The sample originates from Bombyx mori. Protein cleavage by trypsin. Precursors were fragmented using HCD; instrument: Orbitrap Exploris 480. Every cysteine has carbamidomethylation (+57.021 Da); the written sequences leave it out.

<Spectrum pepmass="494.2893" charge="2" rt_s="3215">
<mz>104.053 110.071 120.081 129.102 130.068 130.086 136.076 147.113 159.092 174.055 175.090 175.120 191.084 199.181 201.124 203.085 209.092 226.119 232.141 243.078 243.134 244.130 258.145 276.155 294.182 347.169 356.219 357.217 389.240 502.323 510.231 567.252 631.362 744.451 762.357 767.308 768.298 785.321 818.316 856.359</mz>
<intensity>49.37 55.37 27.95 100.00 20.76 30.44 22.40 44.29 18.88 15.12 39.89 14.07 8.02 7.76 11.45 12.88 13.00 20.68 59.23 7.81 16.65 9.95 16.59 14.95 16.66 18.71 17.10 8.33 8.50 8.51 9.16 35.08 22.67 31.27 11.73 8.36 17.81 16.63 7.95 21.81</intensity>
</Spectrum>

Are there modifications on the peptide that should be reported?
No, nothing to report.

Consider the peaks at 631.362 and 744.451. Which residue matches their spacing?
Peak-to-peak difference 113.089; matches leucine or isoleucine (L/I), residue mass 113.084.

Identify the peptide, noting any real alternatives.
DKLELIEK
ID confidence: 99%
Lower-ranked matches: nothing close

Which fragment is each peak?
129.102: y1-18, 130.086: y1-17, 147.113: y1, 226.119: b2-18, 244.130: b2, 258.145: y2-18, 276.155: y2, 356.219: internal LEL, 357.217: b3, 389.240: y3, 502.323: y4, 631.362: y5, 744.451: y6

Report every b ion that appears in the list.
b2 and b3.

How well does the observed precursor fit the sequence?
Error in ppm: -0.8 (calculated m/z 494.2897).

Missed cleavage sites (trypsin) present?
1: after K2.